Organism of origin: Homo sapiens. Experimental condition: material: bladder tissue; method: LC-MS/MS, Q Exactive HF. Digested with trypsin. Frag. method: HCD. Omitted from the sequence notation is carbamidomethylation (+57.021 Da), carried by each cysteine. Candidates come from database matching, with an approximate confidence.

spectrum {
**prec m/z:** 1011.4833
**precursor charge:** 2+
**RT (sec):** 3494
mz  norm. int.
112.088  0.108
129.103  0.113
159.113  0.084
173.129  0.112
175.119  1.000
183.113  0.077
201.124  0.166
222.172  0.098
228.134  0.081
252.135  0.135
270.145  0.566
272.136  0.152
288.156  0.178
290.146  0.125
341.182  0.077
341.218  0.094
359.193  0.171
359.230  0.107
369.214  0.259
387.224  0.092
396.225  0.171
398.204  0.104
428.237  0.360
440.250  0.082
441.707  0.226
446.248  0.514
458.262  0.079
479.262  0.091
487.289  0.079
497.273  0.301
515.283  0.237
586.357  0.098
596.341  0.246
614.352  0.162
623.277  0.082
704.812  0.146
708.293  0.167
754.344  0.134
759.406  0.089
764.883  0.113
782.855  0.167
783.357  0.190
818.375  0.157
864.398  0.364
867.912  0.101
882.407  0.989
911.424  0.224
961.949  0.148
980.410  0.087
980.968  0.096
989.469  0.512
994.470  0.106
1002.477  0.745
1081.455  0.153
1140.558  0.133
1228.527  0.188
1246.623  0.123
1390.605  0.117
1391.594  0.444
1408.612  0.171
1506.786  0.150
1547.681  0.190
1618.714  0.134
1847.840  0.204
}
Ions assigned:
| m/z | ion |
|---|---|
| 175.119 | y1 |
| 290.146 | y2 |
| 446.248 | y3 |
| 882.407 | y7 |
| 623.277 | y10++ |
| 1408.612 | y11 |
| 704.812 | y11++ |
| 754.344 | y12++ |
| 782.855 | y13++ |
| 818.375 | y14++ |
| 867.912 | y15++ |
| 911.424 | y16++ |
| 961.949 | y17++ |
| 201.124 | b2 |
| 288.156 | b3 |
| 387.224 | b4 |
| 458.262 | b5 |
| 515.283 | b6 |
| 614.352 | b7 |
| 1140.558 | b11 |
| 1847.840 | b17 |
| 272.136 | y2-H2O |
| 428.237 | y3-H2O |
| 864.398 | y7-H2O |
| 980.410 | y8-NH3 |
| 1081.455 | y9-NH3 |
| 1228.527 | y10-NH3 |
| 1390.605 | y11-H2O |
| 1391.594 | y11-NH3 |
| 1547.681 | y13-NH3 |
| 1618.714 | y14-NH3 |
| 183.113 | b2-H2O |
| 270.145 | b3-H2O |
| 369.214 | b4-H2O |
| 440.250 | b5-H2O |
| 497.273 | b6-H2O |
| 596.341 | b7-H2O |
| 759.406 | b8-H2O |
| 173.129 | a2 |
| 359.230 | a4 |
| 487.289 | a6 |
| 586.357 | a7 |
| 1002.477 | precursor-H2O++ |
| 228.134 | VAG internal |
| 359.193 | TSVA internal |
| 112.088 | immonium R-NH3 |
| 783.357 | y13++ 13C |
Proposed sequence: VTSVAGVYFTDTYGDRDR, very high, 99%
Modified residues: none | Molecular formula: C88H132N24O31 | Monoisotopic mass: 2020.9490 Da | Mass error: +1.5 ppm | Backbone bonds with an ion: 12 of 17 | Protein match: TRPM8 channel-associated factor 2 (TCAF2, A6NFQ2) | Position in protein: 176-193 | Species: Homo sapiens